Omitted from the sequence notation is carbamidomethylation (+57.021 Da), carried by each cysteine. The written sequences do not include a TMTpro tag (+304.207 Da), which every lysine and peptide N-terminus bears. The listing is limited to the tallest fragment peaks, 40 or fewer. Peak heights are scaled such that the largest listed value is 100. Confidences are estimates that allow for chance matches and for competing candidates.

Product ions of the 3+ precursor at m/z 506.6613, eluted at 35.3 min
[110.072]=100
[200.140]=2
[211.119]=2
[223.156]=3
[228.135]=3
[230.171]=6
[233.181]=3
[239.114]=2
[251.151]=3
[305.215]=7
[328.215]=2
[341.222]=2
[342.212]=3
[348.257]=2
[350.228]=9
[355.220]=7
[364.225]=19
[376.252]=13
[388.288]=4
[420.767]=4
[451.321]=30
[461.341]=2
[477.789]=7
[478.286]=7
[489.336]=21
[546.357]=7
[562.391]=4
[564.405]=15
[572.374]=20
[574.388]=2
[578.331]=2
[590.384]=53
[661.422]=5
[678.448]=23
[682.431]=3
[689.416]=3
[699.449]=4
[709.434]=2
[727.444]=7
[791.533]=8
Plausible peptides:
* ALTHLNLK (0.99)
PTMs: only the fixed ones; Mass error: +2.3 ppm; Backbone bonds with an ion: 7 of 7; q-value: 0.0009; Taxon: Homo sapiens; Specificity: one end was not made by the enzyme
Annotation:
y1 451.321
y2 564.405
y3 678.448
y4 791.533
b1 376.252
b2 489.336
b3 590.384
b4 727.444
b4 2+ 364.225
b5 2+ 420.767
b6 2+ 477.789
y3-NH3 661.422
b3-H2O 572.374
b4-H2O 709.434
b4-H2O 2+ 355.220
a1 348.257
a2 461.341
a3 562.391
a4 699.449
LN-CO internal 200.140
TH-CO internal 211.119
HL-CO internal 223.156
LN internal 228.135
TH internal 239.114
HL internal 251.151
immonium H 110.072
intact tag 305.215
b6 2+ iso1 478.286

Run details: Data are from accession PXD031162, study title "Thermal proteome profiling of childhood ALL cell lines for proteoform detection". The sample under study is from Homo sapiens. Sample details: material: cells; health: childhood B cell precursor acute lymphoblastic leukemia; extract: soluble protein after heat treatment; fraction: 57. Enzymatic digestion was performed using trypsin. MS/MS on Q Exactive HF, fragmentation by HCD.